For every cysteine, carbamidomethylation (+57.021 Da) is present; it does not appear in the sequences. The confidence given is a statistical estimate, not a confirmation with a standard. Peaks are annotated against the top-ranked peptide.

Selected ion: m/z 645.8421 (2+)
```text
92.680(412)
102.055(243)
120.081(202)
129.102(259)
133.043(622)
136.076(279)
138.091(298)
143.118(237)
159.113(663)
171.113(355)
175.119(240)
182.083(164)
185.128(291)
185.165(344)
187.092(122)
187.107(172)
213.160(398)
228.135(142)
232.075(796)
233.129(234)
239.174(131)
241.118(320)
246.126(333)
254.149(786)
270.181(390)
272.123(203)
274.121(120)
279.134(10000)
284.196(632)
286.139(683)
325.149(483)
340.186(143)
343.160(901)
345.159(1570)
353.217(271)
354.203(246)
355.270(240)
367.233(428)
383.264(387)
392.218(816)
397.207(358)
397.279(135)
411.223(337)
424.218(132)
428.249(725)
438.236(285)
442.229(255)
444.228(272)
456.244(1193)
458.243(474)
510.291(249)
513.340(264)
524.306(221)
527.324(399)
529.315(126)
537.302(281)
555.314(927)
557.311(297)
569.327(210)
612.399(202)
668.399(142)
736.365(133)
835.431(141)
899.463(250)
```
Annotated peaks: 182.083 (y1), 279.134 (y2), 392.218 (y3), 736.365 (y6), 835.431 (y7), 286.139 (b3), 343.160 (b4), 456.244 (b5), 555.314 (b6), 668.399 (b7), 899.463 (b9), 325.149 (b4-H2O), 438.236 (b5-H2O), 537.302 (b6-H2O), 428.249 (a5), 143.118 (internal LG-CO), 171.113 (internal LG), 185.128 (internal IA), 185.165 (internal LV-CO), 213.160 (internal LV), 232.075 (internal AC), 246.126 (internal CL-CO), 270.181 (internal GLV), 274.121 (internal CL), 284.196 (internal LGL), 345.159 (internal IAC), 383.264 (internal LGLV), 397.279 (internal LVIA), 444.228 (internal VIAC), 458.243 (internal IACL), 133.043 (imm C(cam)), 136.076 (imm Y)
Proposed peptide: GDLGLVIACLPY 0.99
Modified residues: only the fixed ones | Elemental formula: C59H95N13O17S | Error: +0.5 ppm | Intensity explained: 74% | Bonds covered: 8 of 11 | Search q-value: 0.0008 | Observed mass: 1289.670 Da | Specificity: one end was not made by the enzyme | Stretches of unproven order: G1-L3, A8-C9

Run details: Sample conditions: method: data-dependent acquisition. The digestion used trypsin. The fragments were produced by HCD.